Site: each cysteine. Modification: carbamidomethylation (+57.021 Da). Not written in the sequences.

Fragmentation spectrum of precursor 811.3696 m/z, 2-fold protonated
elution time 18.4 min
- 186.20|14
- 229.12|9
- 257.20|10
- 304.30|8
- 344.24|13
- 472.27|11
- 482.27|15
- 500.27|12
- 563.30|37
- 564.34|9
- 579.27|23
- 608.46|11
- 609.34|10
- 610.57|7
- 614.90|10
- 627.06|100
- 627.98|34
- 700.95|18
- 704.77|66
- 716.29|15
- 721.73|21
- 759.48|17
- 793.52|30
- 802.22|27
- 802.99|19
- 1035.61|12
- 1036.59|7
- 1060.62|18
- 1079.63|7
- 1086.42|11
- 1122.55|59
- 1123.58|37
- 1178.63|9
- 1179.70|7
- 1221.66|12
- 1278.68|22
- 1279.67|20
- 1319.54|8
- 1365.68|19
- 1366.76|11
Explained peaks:
y5	579.27
y9	1035.61
y10	1122.55
y11	1221.66
y12	1278.68
y13	1365.68
b3	186.20
b4	257.20
b5	344.24
b7	500.27
b7-H2O	482.27
a4	229.12
a7	472.27
precursor-H2O^2	802.22
y9 M+1	1036.59
y10 M+1	1123.58
y12 M+1	1279.67
y13 M+1	1366.76
Best hit: GGAASGVSDQNVSETDK 0.90
Modified residues: none
Calculated mass: 1620.7227 Da
Precursor error: +1.2 ppm
Share of listed intensity explained: 41%
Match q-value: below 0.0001
Neutral mass: 1620.725 Da
Order taken from the database: G1-A3, D9-V12, S13-K17

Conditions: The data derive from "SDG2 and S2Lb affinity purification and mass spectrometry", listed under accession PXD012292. Origin (species): Arabidopsis thaliana. Sample details: material: seedlings; time: 10 days old. The peptides result from digestion with trypsin. MS/MS acquired on Orbitrap Fusion. MS2 resolution: low (0.5 m/z tolerance).